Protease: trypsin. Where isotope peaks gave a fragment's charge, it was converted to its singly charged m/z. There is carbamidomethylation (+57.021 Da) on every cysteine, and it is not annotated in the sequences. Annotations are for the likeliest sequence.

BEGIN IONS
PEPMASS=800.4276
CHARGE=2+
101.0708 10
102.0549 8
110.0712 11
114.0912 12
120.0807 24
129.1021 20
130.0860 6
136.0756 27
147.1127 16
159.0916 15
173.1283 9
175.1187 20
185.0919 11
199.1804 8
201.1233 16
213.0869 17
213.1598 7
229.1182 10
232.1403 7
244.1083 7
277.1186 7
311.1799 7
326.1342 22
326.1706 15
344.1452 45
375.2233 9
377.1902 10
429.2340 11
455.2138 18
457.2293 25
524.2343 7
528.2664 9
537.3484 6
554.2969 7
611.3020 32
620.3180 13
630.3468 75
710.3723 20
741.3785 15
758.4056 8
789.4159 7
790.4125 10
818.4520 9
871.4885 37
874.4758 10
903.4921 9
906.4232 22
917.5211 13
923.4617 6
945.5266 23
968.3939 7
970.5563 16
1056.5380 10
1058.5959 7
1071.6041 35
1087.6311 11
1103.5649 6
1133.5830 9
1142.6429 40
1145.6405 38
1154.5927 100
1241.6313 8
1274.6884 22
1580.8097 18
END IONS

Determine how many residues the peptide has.
It has 15 residues.

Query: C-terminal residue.
That is lysine (K).

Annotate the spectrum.
y11	1145.6405
y9	945.5266
y12	1274.6884
y1-H2O	129.1021
b4	455.2138
b2	213.0869
y1	147.1127
b3	326.1706
a2	185.0919
y3	375.2233
imm(E)	102.0549
b5-H2O	524.2343
y1-NH3	130.0860

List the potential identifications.
DPLESIDSGVLVVEK
Confidence: 99%

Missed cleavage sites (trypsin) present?
No, none.

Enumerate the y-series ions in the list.
y1, y3, y9, y11 and y12.